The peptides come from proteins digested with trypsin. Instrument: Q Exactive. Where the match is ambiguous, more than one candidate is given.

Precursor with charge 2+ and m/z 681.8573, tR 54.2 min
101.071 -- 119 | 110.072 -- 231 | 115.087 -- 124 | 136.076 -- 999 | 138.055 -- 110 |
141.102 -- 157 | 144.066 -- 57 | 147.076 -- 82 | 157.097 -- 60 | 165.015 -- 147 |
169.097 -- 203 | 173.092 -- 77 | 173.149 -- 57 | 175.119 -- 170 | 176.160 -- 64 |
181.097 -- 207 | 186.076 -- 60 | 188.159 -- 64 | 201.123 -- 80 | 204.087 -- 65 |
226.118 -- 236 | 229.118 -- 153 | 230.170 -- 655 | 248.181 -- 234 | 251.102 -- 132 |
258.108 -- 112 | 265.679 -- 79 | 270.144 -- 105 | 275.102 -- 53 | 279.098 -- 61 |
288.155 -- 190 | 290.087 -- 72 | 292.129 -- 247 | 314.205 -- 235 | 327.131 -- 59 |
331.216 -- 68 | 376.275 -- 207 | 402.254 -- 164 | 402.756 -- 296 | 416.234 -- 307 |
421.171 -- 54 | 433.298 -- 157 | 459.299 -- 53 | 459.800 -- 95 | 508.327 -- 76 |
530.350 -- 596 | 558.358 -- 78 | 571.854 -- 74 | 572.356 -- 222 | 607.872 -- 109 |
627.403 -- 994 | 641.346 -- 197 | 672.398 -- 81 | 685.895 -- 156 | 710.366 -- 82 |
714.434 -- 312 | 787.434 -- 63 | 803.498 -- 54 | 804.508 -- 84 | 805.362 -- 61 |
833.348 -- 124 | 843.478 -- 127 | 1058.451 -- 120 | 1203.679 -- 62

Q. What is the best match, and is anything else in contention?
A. LDYQESPPGK[TMT6plex] - 99%

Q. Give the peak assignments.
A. Imm-Q (101.071); Imm-Y (136.076); a2 (201.123); b2 (229.118); whole tag (230.170); y1 (376.275); int YQE (421.171); y2 (433.298); y3 (530.350); y4 (627.403); y5 (714.434); y6 (843.478)